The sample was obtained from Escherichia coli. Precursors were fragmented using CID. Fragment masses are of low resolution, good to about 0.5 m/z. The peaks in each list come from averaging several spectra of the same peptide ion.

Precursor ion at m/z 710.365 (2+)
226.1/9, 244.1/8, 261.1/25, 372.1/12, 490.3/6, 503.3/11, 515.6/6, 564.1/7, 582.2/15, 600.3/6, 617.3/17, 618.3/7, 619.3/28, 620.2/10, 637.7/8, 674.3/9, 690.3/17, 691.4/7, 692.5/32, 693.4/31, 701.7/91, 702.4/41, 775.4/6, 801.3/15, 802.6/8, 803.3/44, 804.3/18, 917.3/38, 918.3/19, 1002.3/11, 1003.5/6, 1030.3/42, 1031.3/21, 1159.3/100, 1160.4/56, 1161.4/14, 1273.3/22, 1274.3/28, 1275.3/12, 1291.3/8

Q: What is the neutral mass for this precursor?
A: Applying (m/z − 1.00728) × 2 yields 1418.715 Da.

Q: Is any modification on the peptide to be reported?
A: None.

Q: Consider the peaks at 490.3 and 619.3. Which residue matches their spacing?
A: That is a gap of 129.0, so it matches glutamate (E) (residue mass 129.0).

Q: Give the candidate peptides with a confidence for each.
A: FGREEALNLENK (confidence 0.99)

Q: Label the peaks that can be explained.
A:
261.1,y2
503.3,y4
617.3,y5
801.3,y7
490.3,b4
619.3,b5
690.3,b6
803.3,b7
917.3,b8
1030.3,b9
515.6,b9++
1159.3,b10
1273.3,b11
244.1,y2-NH3
372.1,y3-H2O
600.3,y5-NH3
775.4,a7
701.7,precursor-H2O++
618.3,y5 isotope
620.2,b5 isotope
691.4,b6 isotope
804.3,b7 isotope
918.3,b8 isotope
1031.3,b9 isotope
1160.4,b10 isotope